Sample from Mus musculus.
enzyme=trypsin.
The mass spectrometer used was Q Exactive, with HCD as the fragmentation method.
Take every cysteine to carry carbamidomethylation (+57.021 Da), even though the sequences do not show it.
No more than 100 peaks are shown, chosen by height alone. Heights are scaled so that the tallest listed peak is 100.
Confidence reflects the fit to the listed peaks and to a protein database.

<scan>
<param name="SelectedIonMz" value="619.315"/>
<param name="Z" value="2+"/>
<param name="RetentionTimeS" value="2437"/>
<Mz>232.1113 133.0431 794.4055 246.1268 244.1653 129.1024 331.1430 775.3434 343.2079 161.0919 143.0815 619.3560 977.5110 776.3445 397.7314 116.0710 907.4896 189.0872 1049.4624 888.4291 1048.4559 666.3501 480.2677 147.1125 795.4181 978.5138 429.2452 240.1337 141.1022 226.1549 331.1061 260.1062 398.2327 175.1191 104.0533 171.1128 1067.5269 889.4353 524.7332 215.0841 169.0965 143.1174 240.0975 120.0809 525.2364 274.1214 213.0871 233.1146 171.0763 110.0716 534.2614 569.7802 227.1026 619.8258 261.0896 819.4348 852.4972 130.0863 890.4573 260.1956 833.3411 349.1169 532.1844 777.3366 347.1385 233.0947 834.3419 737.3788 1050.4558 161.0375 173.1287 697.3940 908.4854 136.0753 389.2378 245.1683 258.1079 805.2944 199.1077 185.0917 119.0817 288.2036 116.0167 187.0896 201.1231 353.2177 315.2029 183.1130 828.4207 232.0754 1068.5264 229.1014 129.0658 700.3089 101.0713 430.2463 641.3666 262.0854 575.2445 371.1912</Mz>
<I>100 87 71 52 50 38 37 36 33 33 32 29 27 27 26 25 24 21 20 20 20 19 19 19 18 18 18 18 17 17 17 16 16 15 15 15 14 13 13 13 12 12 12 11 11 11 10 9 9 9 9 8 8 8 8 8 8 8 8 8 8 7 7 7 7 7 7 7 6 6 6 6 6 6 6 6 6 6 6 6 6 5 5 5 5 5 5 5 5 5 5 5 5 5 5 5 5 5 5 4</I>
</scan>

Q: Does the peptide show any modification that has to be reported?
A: No.

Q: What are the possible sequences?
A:
#1 VACIGAWHPAR, probability 0.99

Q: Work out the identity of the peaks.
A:
m/z 110.0716: H immonium
m/z 133.0431: C(cam) immonium
m/z 143.1174: a(2)
m/z 171.1128: b(2)
m/z 175.1191: y(1)
m/z 331.1430: b(3)
m/z 343.2079: y(3)
m/z 480.2677: y(4)
m/z 534.2614: y(9)++
m/z 569.7802: y(10)++
m/z 666.3501: y(5)
m/z 737.3788: y(6)
m/z 794.4055: y(7)
m/z 890.4573: y(8)-NH3
m/z 907.4896: y(8)
m/z 908.4854: y(8) isotope
m/z 1067.5269: y(9)
m/z 1068.5264: y(9) isotope

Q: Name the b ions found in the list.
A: b2 and b3.

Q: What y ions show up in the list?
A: y1, y3, y4, y5, y6, y7, y8, y9 and y10.

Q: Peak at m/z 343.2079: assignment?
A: The signal at m/z 343.2079 is annotated y(3): the last 3 residues (PAR), charge 1+.

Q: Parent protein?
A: Large ribosomal subunit protein uL3-like (Rpl3l, E9PWZ3), residues 251 to 261; it is shared, with other genes numbering 1.